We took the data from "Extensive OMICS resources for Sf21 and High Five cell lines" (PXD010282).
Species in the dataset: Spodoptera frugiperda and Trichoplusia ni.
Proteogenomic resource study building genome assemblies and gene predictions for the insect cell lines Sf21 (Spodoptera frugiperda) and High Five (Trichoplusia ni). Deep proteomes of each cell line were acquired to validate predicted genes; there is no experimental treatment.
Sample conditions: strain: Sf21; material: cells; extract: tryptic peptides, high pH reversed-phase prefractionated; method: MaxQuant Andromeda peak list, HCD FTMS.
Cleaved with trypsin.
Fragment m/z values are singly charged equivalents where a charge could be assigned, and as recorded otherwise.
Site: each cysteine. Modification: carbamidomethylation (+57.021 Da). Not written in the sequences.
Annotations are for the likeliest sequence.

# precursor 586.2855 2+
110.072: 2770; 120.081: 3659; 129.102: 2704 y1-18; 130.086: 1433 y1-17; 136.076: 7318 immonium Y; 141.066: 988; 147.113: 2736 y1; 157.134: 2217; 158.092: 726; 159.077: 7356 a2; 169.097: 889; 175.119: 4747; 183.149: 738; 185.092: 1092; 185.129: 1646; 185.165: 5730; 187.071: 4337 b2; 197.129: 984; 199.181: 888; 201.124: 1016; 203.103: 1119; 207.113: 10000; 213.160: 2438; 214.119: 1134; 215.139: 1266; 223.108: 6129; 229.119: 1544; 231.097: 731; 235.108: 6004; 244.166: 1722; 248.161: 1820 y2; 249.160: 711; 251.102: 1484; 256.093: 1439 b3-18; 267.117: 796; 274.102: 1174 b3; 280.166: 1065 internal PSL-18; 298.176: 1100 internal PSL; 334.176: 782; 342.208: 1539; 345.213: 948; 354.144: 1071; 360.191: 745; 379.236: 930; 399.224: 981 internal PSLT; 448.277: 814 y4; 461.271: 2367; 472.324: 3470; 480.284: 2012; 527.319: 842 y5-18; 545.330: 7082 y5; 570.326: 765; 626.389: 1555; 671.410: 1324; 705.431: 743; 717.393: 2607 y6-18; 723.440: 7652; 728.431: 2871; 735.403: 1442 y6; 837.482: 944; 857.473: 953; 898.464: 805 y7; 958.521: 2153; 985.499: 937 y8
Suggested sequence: DASYW(kyn)PSLTK
Confidence: 90%
Runners-up: -
Theoretical neutral mass: 1170.5557 Da | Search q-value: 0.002 | Neutral mass: 1170.556 Da